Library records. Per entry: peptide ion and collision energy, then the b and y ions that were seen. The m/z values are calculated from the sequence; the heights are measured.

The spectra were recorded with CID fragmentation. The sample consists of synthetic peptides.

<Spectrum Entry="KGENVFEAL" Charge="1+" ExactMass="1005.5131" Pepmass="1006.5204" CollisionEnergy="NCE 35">
<Mz>315.1663 332.1816 429.2092 479.2500 528.2776 578.3184 675.3461 692.3614 804.3887 821.4039 875.4258 878.4254</Mz>
<h>2 1 5 2 31 1 36 3 85 1 100 4</h>
<label>"b3" "y3" "b4" "y4" "b5" "y5" "b6" "y6" "b7" "y7" "b8" "y8"</label>
</Spectrum>

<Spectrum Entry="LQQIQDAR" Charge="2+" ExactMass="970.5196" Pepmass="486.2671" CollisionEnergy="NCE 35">
<Mz>175.1190 242.1499 245.1244 246.1561 301.6665 361.1830 365.6957 370.2085 429.7250 489.2416 602.3256 611.3511 726.3781 730.3842 797.4152 858.4428</Mz>
<h>3 36 1 15 1 10 3 18 12 1 28 4 8 100 2 1</h>
<label>"y1" "b2" "y4^2" "y2" "y5^2" "y3" "y6^2" "b3" "y7^2" "y4" "y5" "b5" "b6" "y6" "b7" "y7"</label>
</Spectrum>

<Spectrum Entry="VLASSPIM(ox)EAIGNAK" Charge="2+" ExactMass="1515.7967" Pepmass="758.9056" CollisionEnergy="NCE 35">
<Mz>218.1499 284.1969 332.1928 371.2289 389.2143 425.2104 458.2609 481.7524 502.2984 530.2788 555.3137 573.3355 573.7948 617.3108 652.8294 668.3978 702.3781 709.3714 815.4332 849.4135 944.4758 962.4976 1015.5129 1059.5503 1128.5969 1146.5823 1185.6184 1233.6144 1299.6613 1304.6515 1370.6985</Mz>
<h>1 8 3 9 28 1 12 2 12 23 3 22 22 19 51 9 17 11 6 14 4 3 8 100 15 38 7 30 6 14 4</h>
<label>"y2" "b3" "y3" "b4" "y4" "y8^2" "b5" "y9^2" "y5" "y10^2" "b6" "y6" "y11^2" "y12^2" "y13^2" "b7" "y7" "y14^2" "b8" "y8" "b9" "y9" "b10" "y10" "b11" "y11" "b12" "y12" "b13" "y13" "b14"</label>
</Spectrum>

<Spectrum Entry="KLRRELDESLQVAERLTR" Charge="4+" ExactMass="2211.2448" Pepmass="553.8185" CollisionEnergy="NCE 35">
<Mz>175.1190 182.4555 195.1290 225.4697 242.1863 249.1487 266.1766 273.1795 276.1666 277.6979 282.1715 324.8577 337.7008 342.2192 347.5331 362.5524 373.2194 376.5438 389.2507 391.5630 398.2874 398.7612 414.2385 422.7536 456.2747 456.9247 472.9196 486.7829 510.6143 513.6265 520.7960 543.3250 545.3518 554.3885 556.6407 564.3120 586.8409 605.6622 608.6744 620.8541 646.3691 651.3622 657.6959 674.3944 683.4311 684.8834 695.3906 708.8757 734.4175 745.4315 765.4177 769.9361 796.5152 829.9390 834.4574 844.4999 907.9896 911.5421 912.5079 969.0500 972.5585 986.0402 1019.5738 1040.5847 1085.6426 1127.6167 1172.6746 1240.7008 1538.8649</Mz>
<h>4 1 1 1 1 1 1 10 2 4 1 1 1 6 1 1 2 3 6 2 3 3 3 3 57 44 1 10 6 3 14 20 53 1 1 6 16 5 7 10 5 100 13 10 2 32 3 12 10 2 16 5 1 4 10 2 1 1 1 1 1 1 1 1 1 1 1 1 1</h>
<label>"y1" "y4^3" "y3^2" "y5^3" "b2" "y6^3" "b6^3" "y4^2" "y2" "b4^2" "y7^3" "y8^3" "y5^2" "b5^2" "b8^3" "y9^3" "y6^2" "b9^3" "y3" "y10^3" "b3" "b6^2" "b10^3" "y7^2" "b7^2" "b11^3" "y12^3" "y8^2" "y13^3" "b13^3" "b8^2" "y9^2" "y4" "b4" "b14^3" "b9^2" "y10^2" "y15^3" "b15^3" "b10^2" "b16^3" "y11^2" "y16^3" "y5" "b5" "b11^2" "y17^3" "y12^2" "b12^2" "y6" "y13^2" "b13^2" "b6" "y14^2" "b14^2" "y7" "y15^2" "b7" "b15^2" "b16^2" "y8" "y16^2" "b17^2" "b8" "y9" "b9" "y10" "b10" "b13"</label>
</Spectrum>

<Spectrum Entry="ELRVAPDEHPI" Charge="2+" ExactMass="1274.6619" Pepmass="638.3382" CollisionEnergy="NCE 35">
<Mz>229.1547 243.1339 285.1739 354.1716 366.2136 391.2138 399.2350 439.2243 455.7351 495.2562 498.3035 517.2749 524.2645 569.3406 572.7909 573.8170 610.2831 666.3933 707.3359 778.3730 781.4203 877.4414 910.4629 1033.5425 1047.5217 1144.5746 1146.6266</Mz>
<h>45 1 1 1 4 1 3 1 1 40 2 3 64 12 14 51 32 1 8 3 100 3 41 1 83 1 1</h>
<label>"y2" "b2" "b5^2" "y6^2" "y3" "b7^2" "b3" "y8^2" "b8^2" "y4" "b4" "y9^2" "b9^2" "b5" "b10^2" "y10^2" "y5" "b6" "y6" "y7" "b7" "y8" "b8" "y9" "b9" "b10" "y10"</label>
</Spectrum>

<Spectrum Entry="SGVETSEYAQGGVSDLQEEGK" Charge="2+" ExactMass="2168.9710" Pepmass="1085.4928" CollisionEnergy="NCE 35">
<Mz>333.1768 373.1718 462.2195 474.2195 531.2591 561.2515 590.2780 659.3177 690.2941 703.3621 740.8494 805.3707 818.3890 848.8867 853.3574 899.4105 905.4211 924.3945 963.9318 1004.4895 1013.4660 1041.9767 1052.4531 1061.5110 1109.4746 1118.5323 1166.4960 1246.5909 1265.5645 1317.6281 1352.5964 1467.6234 1480.6914 1580.7075 1609.7340 1696.7660 1708.7660 1797.8137 1837.8086 1926.8563 1966.8512</Mz>
<h>2 1 10 3 1 2 9 1 6 15 1 1 20 1 15 7 76 21 7 14 2 2 32 29 9 100 7 37 30 57 8 8 35 9 8 10 10 4 8 1 8</h>
<label>"y3" "b4" "y4" "b5" "y10^2" "b6" "y5" "y13^2" "b7" "y6" "y14^2" "y15^2" "y7" "y16^2" "b8" "y17^2" "y8" "b9" "y18^2" "y9" "y19^2" "y20^2" "b10" "y10" "b11" "y11" "b12" "y12" "b13" "y13" "b14" "b15" "y14" "b16" "y15" "y16" "b17" "y17" "b18" "y18" "b19"</label>
</Spectrum>

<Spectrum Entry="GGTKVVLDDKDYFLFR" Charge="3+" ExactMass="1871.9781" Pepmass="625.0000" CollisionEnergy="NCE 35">
<Mz>175.1190 216.0979 218.1394 222.1343 291.6736 322.1874 328.2105 344.1928 373.2052 430.7187 435.2714 443.2375 443.2613 494.7662 507.2849 542.3297 552.2797 564.7984 582.3398 609.7931 646.3301 655.4138 666.3351 715.8694 719.8643 745.4032 765.4036 770.4407 776.4063 829.4510 860.4301 879.9749 885.4677 908.4856 988.5251 1013.5626 1103.5520 1128.5895 1218.5790 1291.6528 1331.6631 1438.7213</Mz>
<h>1 1 1 1 1 6 1 2 1 1 14 11 11 28 1 13 100 17 29 8 3 11 13 17 3 45 40 57 2 7 61 1 14 1 2 2 2 1 2 1 1 1</h>
<label>"y1" "b3" "y3^2" "b5^2" "y4^2" "y2" "b7^2" "b4" "y5^2" "y6^2" "y3" "b9^2" "b5" "y7^2" "b10^2" "b6" "y8^2" "b11^2" "y4" "y9^2" "b12^2" "b7" "y10^2" "y11^2" "b13^2" "y5" "y12^2" "b8" "b14^2" "y13^2" "y6" "y14^2" "b9" "y15^2" "y7" "b10" "y8" "b11" "y9" "b12" "y10" "b13"</label>
</Spectrum>

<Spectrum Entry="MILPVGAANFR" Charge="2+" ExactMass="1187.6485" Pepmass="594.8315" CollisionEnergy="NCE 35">
<Mz>175.1190 245.1318 318.1666 322.1874 358.2159 367.7008 416.2272 436.2303 455.2686 472.7693 507.2674 529.3113 554.3371 578.3045 611.3585 635.3260 682.3956 734.3944 753.4327 831.4471 867.4757 944.5312 1014.5441 1057.6152</Mz>
<h>1 22 1 1 25 1 47 2 1 54 4 1 4 4 2 11 3 2 2 100 1 15 1 1</h>
<label>"y1" "b2" "y6^2" "y2" "b3" "y7^2" "y8^2" "y3" "b4" "y9^2" "y4" "y10^2" "b5" "y5" "b6" "y6" "b7" "y7" "b8" "y8" "b9" "y9" "b10" "y10"</label>
</Spectrum>

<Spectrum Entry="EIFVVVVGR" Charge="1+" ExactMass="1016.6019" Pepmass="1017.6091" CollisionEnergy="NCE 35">
<Mz>331.2088 390.2024 430.2773 489.2708 529.3456 588.3392 628.4141 687.4076 775.4825 786.4760 843.4974 888.5665</Mz>
<h>4 15 16 42 13 69 13 51 11 10 4 100</h>
<label>"y3" "b3" "y4" "b4" "y5" "b5" "y6" "b6" "y7" "b7" "b8" "y8"</label>
</Spectrum>

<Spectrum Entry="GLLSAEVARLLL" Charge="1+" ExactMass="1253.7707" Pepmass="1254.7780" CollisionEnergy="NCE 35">
<Mz>442.2660 514.3712 571.3086 585.4083 670.3770 684.4767 741.4141 813.5193 884.5564 897.5153 971.5884 1010.5993 1084.6725 1123.6833 1197.7566</Mz>
<h>1 6 13 9 14 74 10 3 13 100 14 34 6 76 3</h>
<label>"b5" "y4" "b6" "y5" "b7" "y6" "b8" "y7" "y8" "b9" "y9" "b10" "y10" "b11" "y11"</label>
</Spectrum>

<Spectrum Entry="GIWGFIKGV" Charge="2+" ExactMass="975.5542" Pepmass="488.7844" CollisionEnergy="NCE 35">
<Mz>171.1128 175.1077 208.6470 282.1812 303.2027 357.1921 401.7342 403.7316 414.2136 416.2867 430.2449 460.2737 561.2820 563.3552 620.3766 674.3661 802.4610 806.4559 859.4825</Mz>
<h>6 9 1 1 9 10 4 100 9 12 7 10 8 13 26 18 23 24 7</h>
<label>"b2" "y2" "y4^2" "y5^2" "y3" "b3" "b7^2" "y7^2" "b4" "y4" "b8^2" "y8^2" "b5" "y5" "y6" "b6" "b7" "y7" "b8"</label>
</Spectrum>